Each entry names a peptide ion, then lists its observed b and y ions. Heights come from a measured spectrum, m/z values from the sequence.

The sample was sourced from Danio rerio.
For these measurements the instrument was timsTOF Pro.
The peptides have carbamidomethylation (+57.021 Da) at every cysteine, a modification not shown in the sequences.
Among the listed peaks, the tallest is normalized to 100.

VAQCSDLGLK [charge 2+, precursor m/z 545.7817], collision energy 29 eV
632.361 (rel. 100) "y6"
430.302 (rel. 89) "y4"
792.392 (rel. 87) "y7"
317.218 (rel. 51) "y3"
920.451 (rel. 39) "y8"
545.329 (rel. 38) "y5"
546.234 (rel. 29) "b5"
991.488 (rel. 27) "y9"
299.171 (rel. 27) "b3"
459.202 (rel. 26) "b4"
831.367 (rel. 18) "b8"
944.451 (rel. 18) "b9"
661.261 (rel. 6) "b6"
774.345 (rel. 6) "b7"

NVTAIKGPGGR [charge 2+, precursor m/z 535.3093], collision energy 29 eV
571.331 (rel. 100) "y6"
443.236 (rel. 80) "y5"
838.478 (rel. 53) "b9"
214.119 (rel. 52) "b2"
684.404 (rel. 37) "b7"
386.203 (rel. 33) "b4"
755.452 (rel. 32) "y8"
856.500 (rel. 23) "y9"
315.166 (rel. 11) "b3"
386.215 (rel. 9) "y4"
499.287 (rel. 8) "b5"
232.140 (rel. 7) "y2"
684.415 (rel. 7) "y7"

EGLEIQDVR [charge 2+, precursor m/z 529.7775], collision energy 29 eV
517.273 (rel. 100) "y4"
630.357 (rel. 93) "y5"
274.187 (rel. 39) "y2"
389.214 (rel. 31) "y3"
429.198 (rel. 23) "b4"
542.282 (rel. 20) "b5"
929.505 (rel. 19) "y8"
759.400 (rel. 17) "y6"
300.155 (rel. 13) "b3"
872.484 (rel. 9) "y7"
785.368 (rel. 7) "b7"

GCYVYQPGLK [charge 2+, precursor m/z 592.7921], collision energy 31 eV
414.271 (rel. 100) "y4"
705.393 (rel. 85) "y6"
967.525 (rel. 73) "y8"
381.123 (rel. 70) "b3"
542.330 (rel. 37) "y5"
804.461 (rel. 30) "y7"

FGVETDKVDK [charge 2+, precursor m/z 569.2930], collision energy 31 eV
705.378 (rel. 100) "y6"
834.420 (rel. 50) "y7"
361.208 (rel. 42) "y3"
604.330 (rel. 33) "y5"
205.097 (rel. 31) "b2"
304.166 (rel. 30) "b3"
489.303 (rel. 29) "y4"
262.140 (rel. 23) "y2"
433.208 (rel. 23) "b4"
777.378 (rel. 23) "b7"
876.446 (rel. 23) "b8"
990.510 (rel. 22) "y9"
933.489 (rel. 15) "y8"
991.473 (rel. 14) "b9"
649.283 (rel. 7) "b6"

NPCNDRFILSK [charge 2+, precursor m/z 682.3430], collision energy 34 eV
347.229 (rel. 100) "y3"
234.145 (rel. 64) "y2"
372.134 (rel. 61) "b3"
460.313 (rel. 59) "y4"
212.103 (rel. 56) "b2"
1017.457 (rel. 45) "b8"
757.305 (rel. 32) "b6"
1217.573 (rel. 27) "b10"
763.482 (rel. 26) "y6"
992.552 (rel. 26) "y8"
601.203 (rel. 23) "b5"
904.373 (rel. 20) "b7"
607.381 (rel. 19) "y5"
1130.541 (rel. 12) "b9"
878.509 (rel. 10) "y7"
1152.583 (rel. 10) "y9"